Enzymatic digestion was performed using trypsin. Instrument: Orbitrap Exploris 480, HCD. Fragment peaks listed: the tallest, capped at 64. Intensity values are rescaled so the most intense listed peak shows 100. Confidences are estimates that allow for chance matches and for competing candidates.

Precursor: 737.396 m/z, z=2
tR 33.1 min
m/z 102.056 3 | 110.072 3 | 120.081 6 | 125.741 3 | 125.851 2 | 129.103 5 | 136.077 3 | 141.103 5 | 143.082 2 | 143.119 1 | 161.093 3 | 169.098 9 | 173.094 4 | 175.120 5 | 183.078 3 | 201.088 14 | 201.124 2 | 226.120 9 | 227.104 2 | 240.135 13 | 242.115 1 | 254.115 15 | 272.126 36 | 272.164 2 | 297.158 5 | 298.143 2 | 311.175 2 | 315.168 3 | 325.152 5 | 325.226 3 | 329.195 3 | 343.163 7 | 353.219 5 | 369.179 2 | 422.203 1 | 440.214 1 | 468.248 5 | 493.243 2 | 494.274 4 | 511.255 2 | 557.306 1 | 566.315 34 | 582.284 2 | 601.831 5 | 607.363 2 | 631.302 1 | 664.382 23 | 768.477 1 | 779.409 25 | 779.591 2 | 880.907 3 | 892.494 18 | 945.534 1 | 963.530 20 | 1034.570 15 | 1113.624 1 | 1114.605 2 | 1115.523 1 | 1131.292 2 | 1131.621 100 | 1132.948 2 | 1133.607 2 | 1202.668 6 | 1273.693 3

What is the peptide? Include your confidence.
EAAAPAAIDGLTAFR
Estimated confidence: 0.99

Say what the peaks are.
y1 175.120
y4 494.274
y5 607.363
y6 664.382
y7 779.409
y8 892.494
y9 963.530
y10 1034.570
y11 1131.621
y11^2+ 566.315
y12 1202.668
y12^2+ 601.831
y13 1273.693
b2 201.088
b3 272.126
b4 343.163
b5 440.214
b6 511.255
y11-H2O^2+ 557.306
b2-H2O 183.078
b3-H2O 254.115
b4-H2O 325.152
b5-H2O 422.203
b6-H2O 493.243
a1 102.056
a2 173.094
a4 315.168
int(AP-CO) 141.103
int(AA) 143.082
int(AP) 169.098
int(AAP) 240.135
int(GLT) 272.164
int(AAAP) 311.175
int(PAAI) 353.219
int(PAAID) 468.248
F immonium 120.081

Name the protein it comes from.
L-glutamate gamma-semialdehyde dehydrogenase (C3Y92_01280, A0A4V0YQD7, Solidesulfovibrio carbinolicus), residues 466 to 480.

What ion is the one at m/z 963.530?
The signal at m/z 963.530 is annotated y9: the last 9 residues (AIDGLTAFR), charge 1+.